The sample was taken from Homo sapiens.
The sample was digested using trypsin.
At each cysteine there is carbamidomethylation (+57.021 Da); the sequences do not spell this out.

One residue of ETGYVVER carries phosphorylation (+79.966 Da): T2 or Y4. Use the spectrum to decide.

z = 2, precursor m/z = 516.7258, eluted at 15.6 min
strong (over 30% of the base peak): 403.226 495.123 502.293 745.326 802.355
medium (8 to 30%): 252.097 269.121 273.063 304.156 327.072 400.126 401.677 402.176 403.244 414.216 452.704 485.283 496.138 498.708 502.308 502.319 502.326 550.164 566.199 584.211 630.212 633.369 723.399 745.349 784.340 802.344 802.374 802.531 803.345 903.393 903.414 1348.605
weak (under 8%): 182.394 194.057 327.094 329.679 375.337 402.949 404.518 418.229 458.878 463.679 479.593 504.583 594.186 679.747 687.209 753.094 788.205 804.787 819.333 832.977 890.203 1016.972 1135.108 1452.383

Fits Y4, not T2: y6²⁺ at 401.677, y5 at 745.326 and y6 at 802.355. The modification is assigned to Y4: ETGY[Phospho]VVER.

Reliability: 99%
Fragment annotation:
802.36  y6
403.23  y3
745.33  y5
502.29  y4
400.13  int(GY[Phospho]V)
401.68  y6²⁺
304.16  y2
784.34  y6-H2O
630.21  b5
903.39  y7